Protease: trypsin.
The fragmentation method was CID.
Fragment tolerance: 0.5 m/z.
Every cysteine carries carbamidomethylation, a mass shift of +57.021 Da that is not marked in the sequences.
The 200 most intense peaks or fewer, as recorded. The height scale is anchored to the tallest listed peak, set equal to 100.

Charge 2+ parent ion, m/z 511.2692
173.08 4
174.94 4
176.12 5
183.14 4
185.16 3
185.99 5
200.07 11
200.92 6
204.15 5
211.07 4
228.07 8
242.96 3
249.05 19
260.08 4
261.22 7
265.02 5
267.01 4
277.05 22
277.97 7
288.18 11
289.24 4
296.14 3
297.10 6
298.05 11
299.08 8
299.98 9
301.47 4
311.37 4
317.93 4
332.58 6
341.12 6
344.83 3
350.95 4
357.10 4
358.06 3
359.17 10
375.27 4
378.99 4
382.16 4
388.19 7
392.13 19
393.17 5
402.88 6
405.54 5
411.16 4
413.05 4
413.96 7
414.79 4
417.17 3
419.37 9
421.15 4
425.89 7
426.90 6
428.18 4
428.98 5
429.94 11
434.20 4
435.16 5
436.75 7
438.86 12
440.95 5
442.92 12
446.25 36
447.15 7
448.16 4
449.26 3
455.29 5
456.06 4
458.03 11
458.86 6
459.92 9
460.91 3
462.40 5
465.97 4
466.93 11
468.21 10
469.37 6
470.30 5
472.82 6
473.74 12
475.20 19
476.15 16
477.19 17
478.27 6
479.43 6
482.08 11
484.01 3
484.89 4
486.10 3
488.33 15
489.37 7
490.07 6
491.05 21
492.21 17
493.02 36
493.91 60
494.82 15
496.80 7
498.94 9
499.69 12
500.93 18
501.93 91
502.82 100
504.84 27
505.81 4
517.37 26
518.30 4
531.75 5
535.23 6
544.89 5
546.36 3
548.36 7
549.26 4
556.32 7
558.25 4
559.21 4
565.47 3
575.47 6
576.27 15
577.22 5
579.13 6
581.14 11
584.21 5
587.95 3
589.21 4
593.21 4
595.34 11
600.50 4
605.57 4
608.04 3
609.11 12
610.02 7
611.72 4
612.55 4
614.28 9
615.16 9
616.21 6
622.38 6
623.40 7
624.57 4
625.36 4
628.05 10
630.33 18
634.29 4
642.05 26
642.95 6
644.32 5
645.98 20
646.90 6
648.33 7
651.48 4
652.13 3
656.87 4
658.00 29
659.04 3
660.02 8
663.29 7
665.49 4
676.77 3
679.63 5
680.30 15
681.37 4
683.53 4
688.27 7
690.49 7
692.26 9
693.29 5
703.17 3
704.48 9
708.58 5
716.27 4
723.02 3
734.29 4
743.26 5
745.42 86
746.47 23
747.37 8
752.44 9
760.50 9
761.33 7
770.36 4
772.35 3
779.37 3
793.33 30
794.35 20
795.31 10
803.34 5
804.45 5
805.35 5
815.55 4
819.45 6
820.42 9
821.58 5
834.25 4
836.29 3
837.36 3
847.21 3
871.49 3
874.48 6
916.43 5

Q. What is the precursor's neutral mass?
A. 1020.524 Da, obtained as 2 × (m/z − 1.00728).

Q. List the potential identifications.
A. FEDLASALR (confidence 99%)

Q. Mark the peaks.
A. 501.93 [parent-H2O^2], 745.42 [y7], 446.25 [y4], 517.37 [y5], 746.47 [y7 M+1], 277.05 [b2], 249.05 [a2], 392.13 [b3], 630.33 [y6], 576.27 [b5], 288.18 [y2], 359.17 [y3], 447.15 [y4 M+1], 663.29 [b6], 874.48 [y8], 393.17 [b3 M+1], 577.22 [b5 M+1], 518.30 [y5 M+1], 558.25 [b5-H2O], 716.27 [b7-H2O], 734.29 [b7]

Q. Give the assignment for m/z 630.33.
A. The signal at m/z 630.33 is annotated y6: the last 6 residues (LASALR), charge 1+.